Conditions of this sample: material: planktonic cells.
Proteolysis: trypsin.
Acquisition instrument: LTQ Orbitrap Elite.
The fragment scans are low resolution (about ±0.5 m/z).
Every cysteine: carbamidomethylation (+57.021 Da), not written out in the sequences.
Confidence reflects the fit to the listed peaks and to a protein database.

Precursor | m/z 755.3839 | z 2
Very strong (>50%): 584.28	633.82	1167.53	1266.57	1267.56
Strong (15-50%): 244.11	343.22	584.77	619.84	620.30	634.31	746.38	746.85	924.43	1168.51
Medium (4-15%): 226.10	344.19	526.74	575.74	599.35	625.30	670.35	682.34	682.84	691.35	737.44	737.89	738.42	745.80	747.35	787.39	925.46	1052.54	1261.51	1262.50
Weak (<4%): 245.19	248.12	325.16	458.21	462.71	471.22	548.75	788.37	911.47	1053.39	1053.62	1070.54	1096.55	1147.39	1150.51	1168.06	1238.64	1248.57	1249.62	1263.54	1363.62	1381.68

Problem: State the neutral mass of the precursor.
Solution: 1508.753 Da, where the mass equals 2 times (m/z − 1.00728).

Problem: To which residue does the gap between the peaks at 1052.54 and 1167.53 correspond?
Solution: The gap amounts to 114.99; the matching residue is aspartate (D) at residue mass 115.03.

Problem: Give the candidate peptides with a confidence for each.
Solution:
  VATGNRGMHQDVPK, probability 0.99

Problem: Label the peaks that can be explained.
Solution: y2-H2O+ = 226.10; y2+ or a3+ = 244.11; y3-H2O+ = 325.16; y3+ = 343.22; y4+ = 458.21; b10++ = 526.74; b11++ = 584.28; b6+ = 599.35; y11++ = 619.84; b12++ = 633.82; y12++ = 670.35; b13++ = 682.34; parent-H2O++ = 746.38; b8+ = 787.39; b8+ isotope = 788.37; y8+ = 911.47; b9+ = 924.43; b9+ isotope = 925.46; b10+ = 1052.54; b10+ isotope = 1053.39; b11-NH3+ = 1150.51; b11+ = 1167.53; b12-H2O+ = 1248.57; b12+ = 1266.57; b12+ isotope = 1267.56; b13+ = 1363.62

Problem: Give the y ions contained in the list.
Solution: y3, y4, y8, y11 and y12.